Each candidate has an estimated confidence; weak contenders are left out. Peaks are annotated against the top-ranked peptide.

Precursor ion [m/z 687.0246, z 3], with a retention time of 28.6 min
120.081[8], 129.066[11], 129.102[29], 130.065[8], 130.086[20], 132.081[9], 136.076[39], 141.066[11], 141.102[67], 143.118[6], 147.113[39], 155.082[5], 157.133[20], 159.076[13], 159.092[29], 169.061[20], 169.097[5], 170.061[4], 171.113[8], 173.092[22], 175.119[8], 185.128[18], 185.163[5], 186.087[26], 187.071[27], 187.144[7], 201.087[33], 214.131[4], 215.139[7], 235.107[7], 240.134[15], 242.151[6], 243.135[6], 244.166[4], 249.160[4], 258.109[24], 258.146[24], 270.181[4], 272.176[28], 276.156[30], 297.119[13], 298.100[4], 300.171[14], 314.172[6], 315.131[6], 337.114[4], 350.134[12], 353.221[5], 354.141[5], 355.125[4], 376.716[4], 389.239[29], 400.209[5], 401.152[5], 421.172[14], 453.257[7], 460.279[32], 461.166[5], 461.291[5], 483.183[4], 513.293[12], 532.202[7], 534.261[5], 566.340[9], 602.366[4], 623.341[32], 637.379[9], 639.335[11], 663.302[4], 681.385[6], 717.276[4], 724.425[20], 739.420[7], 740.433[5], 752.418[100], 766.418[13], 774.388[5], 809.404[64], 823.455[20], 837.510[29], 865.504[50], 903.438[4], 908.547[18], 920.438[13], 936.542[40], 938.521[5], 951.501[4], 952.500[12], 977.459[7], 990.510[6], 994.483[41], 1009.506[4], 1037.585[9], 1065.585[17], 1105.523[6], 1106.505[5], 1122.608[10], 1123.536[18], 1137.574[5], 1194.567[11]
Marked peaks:
147.113,y1
276.156,y2
389.239,y3
460.279,y4
623.341,y5
809.404,y7
994.483,y9
1123.536,y10
1194.567,y11
300.171,b2
513.293,b4
681.385,b6
752.418,b7
376.716,b7++
865.504,b8
936.542,b9
1065.585,b10
1122.608,b11
129.102,y1-H2O
130.086,y1-NH3
258.146,y2-H2O
920.438,y8-NH3
977.459,y9-NH3
1105.523,y10-H2O
1106.505,y10-NH3
272.176,a2
724.425,a7
837.510,a8
908.547,a9
1037.585,a10
141.102,int PA-CO
157.133,int AI-CO
159.076,int EG-CO
169.061,int EG-H2O
169.097,int PA
173.092,int AE-CO
185.128,int AI
186.087,int GQ
187.071,int EG
201.087,int AE
214.131,int GR
215.139,int LE-CO
235.107,int YA
240.134,int PAA
243.135,int LE
258.109,int AEG
297.119,int EGQ-H2O
314.172,int IAE
315.131,int EGQ
350.134,int GEY
353.221,int PAAI
400.209,int WGR
421.172,int GEYA
136.076,imm. Y
159.092,imm. W
Assignment: IWGRPAAIAEGQGEYALEK
Match confidence: 0.99
Modified residues: none
Elemental formula: C93H143N25O28
Calculated monoisotopic mass: 2058.0534 Da
Matched intensity: 80%
Bonds covered: 14 of 18
Precursor neutral mass: 2058.052 Da
Residues whose order the peaks leave open: I1-W2, G3-R4, P5-A6, G13-E14

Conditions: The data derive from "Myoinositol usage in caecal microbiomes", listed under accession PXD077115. Organism(s): Gallus gallus. Recorded for this sample: material: enrichment culture cell pellet from caecal digesta; treatment: 13C-labelled myo-inositol, 1 mM; dose: 1 mM; time: 8 hour incubation; medium: anaerobic minimal medium, 39 °C. The enzyme used for digestion was trypsin. For these measurements the instrument was Q Exactive HF and fragmentation was done by HCD.